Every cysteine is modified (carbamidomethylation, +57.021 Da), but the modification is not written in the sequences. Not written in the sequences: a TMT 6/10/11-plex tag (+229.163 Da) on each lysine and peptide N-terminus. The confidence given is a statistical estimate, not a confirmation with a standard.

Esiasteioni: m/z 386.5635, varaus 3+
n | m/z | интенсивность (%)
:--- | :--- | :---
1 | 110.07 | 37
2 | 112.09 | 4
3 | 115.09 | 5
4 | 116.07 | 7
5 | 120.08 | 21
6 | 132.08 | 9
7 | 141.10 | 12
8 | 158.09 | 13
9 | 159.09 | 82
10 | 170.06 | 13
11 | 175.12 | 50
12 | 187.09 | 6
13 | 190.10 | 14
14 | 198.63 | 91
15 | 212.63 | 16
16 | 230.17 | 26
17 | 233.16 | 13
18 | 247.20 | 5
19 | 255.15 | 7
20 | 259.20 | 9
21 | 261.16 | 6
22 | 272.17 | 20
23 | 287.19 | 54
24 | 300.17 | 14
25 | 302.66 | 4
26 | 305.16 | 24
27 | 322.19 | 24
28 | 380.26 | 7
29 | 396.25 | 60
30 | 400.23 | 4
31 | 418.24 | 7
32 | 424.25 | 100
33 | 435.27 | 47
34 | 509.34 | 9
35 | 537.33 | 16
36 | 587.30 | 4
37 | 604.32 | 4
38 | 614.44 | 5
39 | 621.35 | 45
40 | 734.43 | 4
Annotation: [(175.12, "y1 +R"), (322.19, "y2 +F"), (435.27, "y3 +L"), (621.35, "y4 +W"), (734.43, "y5 +L"), (287.19, "b1 +G"), (424.25, "b2 +H"), (212.63, "b2^2"), (537.33, "b3 +L"), (158.09, "y1-17"), (305.16, "y2-17"), (418.24, "y3-17"), (604.32, "y4-17"), (302.66, "y4-17^2"), (259.20, "a1"), (396.25, "a2"), (509.34, "a3"), (233.16, "internal-LF-28"), (261.16, "internal-LF"), (272.17, "internal-LW-28"), (300.17, "internal-LW"), (110.07, "H immonium"), (112.09, "R-17 immonium"), (120.08, "F immonium"), (159.09, "W immonium"), (230.17, "intact tag")]
Peptide call: GHLWLFR
P(correct): 99%
Competing matches: none
Formula: C54[13C]4H85N14[15N]O10; Precursor mass error: -1.9 ppm; Cleavages seen: 6 of 6; Taxon: Mus musculus; Residues whose order the peaks leave open: none

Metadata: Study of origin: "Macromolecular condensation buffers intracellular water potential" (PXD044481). Species: Mus musculus. Sample conditions: material: primary lung fibroblasts; tmt channels: control, hypoosmotic, hyperosmotic, low temperature, high temperature (duplicates) mixed in one run. The enzyme used for digestion was trypsin. For these measurements the instrument was Q Exactive and fragmentation was done by HCD.